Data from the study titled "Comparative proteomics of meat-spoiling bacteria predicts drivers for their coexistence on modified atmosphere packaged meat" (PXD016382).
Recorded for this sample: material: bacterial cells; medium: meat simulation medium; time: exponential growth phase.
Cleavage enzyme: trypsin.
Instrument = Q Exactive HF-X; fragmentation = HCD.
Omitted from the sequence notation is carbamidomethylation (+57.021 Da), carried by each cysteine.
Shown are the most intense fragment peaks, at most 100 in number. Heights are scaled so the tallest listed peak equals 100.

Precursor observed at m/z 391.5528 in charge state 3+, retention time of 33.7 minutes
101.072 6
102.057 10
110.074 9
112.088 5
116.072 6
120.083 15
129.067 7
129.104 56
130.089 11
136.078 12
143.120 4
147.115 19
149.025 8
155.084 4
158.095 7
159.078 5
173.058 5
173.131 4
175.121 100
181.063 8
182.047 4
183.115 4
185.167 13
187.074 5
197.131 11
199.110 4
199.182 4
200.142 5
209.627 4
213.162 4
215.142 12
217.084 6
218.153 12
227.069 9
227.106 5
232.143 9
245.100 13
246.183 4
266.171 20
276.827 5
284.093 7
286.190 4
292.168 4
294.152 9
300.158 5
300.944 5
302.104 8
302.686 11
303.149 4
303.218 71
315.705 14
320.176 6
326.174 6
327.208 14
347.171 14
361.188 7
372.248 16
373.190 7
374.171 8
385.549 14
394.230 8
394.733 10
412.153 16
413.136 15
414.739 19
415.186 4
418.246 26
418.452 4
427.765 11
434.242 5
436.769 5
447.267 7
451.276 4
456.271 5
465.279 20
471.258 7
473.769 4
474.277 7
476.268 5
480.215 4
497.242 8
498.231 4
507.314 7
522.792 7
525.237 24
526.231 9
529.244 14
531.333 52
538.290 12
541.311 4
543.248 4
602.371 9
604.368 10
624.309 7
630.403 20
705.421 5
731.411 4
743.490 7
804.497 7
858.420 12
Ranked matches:
- GENIEVTAAIR [probable, 90%]
Modified residues: none | Chemical formula: C49H85N15O18 | Monoisotopic mass: 1171.6197 Da | Backbone bonds with an ion: 5 of 10 | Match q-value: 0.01 | Taxon: Carnobacterium maltaromaticum | Observed mass: 1171.637 Da
Peak annotations: 102.057 [immonium E], 112.088 [immonium R-NH3], 158.095 [y1-NH3+], 159.078 [a2+], 175.121 [y1+], 187.074 [b2+], 266.171 [y5++], 284.093 [b3-NH3+], 315.705 [y6++], 385.549 [prec-H2O+++], 427.765 [y8-H2O++], 436.769 [y8++], 525.237 [b5-H2O+], 531.333 [y5+], 543.248 [b5+], 624.309 [b6-H2O+], 630.403 [y6+]